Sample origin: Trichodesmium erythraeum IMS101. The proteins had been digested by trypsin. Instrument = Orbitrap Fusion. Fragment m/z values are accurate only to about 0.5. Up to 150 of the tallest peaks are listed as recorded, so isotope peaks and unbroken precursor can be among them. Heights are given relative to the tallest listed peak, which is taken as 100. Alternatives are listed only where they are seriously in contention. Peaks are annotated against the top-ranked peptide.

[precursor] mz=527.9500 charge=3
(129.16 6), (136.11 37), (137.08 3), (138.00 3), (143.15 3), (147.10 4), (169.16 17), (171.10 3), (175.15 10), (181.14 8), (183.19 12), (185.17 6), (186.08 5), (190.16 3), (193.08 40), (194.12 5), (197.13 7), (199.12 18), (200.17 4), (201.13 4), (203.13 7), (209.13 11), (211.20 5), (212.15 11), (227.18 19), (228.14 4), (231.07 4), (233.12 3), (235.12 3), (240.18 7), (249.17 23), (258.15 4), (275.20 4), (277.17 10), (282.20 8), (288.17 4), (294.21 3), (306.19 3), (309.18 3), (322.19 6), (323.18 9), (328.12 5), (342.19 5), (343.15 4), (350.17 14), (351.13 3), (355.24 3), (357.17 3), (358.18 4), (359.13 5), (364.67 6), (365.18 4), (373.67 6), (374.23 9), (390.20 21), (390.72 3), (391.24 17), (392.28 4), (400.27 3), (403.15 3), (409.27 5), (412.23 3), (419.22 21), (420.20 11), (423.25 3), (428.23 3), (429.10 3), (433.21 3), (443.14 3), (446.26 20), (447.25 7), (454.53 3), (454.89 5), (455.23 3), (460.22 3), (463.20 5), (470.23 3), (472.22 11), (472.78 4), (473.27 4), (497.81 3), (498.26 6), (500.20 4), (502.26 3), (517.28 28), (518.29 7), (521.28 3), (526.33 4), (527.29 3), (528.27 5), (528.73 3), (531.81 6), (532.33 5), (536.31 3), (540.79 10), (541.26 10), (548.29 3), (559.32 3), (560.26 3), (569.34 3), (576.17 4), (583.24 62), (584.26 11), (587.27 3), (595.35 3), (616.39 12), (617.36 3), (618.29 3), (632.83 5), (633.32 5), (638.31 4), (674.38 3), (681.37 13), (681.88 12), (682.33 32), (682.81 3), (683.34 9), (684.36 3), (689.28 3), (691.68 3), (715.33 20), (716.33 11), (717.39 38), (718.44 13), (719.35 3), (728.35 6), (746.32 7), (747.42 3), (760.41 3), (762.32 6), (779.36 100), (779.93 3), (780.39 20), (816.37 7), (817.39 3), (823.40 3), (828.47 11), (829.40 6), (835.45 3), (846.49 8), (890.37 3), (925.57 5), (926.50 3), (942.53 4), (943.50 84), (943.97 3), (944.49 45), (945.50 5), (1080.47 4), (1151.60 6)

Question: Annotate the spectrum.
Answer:
- imm Y, 136.11
- y1, 175.15
- a2, 193.08
- y2, 288.17
- y7-H2O++, 350.17
- y4, 446.26
- y4 iso1, 447.25
- y9++, 472.22
- b5, 502.26
- y5, 517.28
- y5 iso1, 518.29
- y10++, 541.26
- y6, 616.39
- y6 iso1, 617.36
- y13++, 681.37
- y7, 717.39
- y7 iso1, 718.44
- y8-H2O, 828.47
- y8, 846.49
- y9, 943.50
- y10, 1080.47
- y11, 1151.60

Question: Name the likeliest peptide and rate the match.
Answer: GYPIAHPETVASAIR (prob. 99%)

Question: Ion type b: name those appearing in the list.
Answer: b5.

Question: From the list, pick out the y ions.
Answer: y1, y2, y4, y5, y6, y7, y8, y9, y10, y11 and y13.

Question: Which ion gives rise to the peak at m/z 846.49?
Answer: For m/z 846.49, the assignment is y8: the last 8 residues (ETVASAIR), charge 1+.